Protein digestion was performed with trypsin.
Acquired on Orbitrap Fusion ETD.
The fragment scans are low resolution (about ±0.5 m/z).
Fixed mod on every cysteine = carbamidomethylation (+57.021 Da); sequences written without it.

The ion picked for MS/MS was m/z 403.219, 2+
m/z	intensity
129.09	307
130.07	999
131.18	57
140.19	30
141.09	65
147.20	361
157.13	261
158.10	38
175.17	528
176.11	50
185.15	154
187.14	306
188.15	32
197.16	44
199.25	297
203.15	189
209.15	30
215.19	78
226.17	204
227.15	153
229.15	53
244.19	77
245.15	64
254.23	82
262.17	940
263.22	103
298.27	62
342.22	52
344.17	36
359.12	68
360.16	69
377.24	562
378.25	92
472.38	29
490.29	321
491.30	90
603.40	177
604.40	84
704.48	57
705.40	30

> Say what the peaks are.
129.09 = y1-H2O, 147.20 = y1, 175.17 = a2, 185.15 = b2-H2O, 203.15 = b2, 244.19 = y2-H2O, 262.17 = y2, 298.27 = b3-H2O, 359.12 = y3-H2O, 360.16 = y3-NH3, 377.24 = y3, 378.25 = y3 isotope, 472.38 = y4-H2O, 490.29 = y4, 491.30 = y4 isotope, 603.40 = y5, 604.40 = y5 isotope, 704.48 = y6, 705.40 = y6 isotope

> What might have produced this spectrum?
TTLIDDK
Assignment confidence: near certain, 99%

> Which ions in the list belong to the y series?
y1, y2, y3, y4, y5 and y6.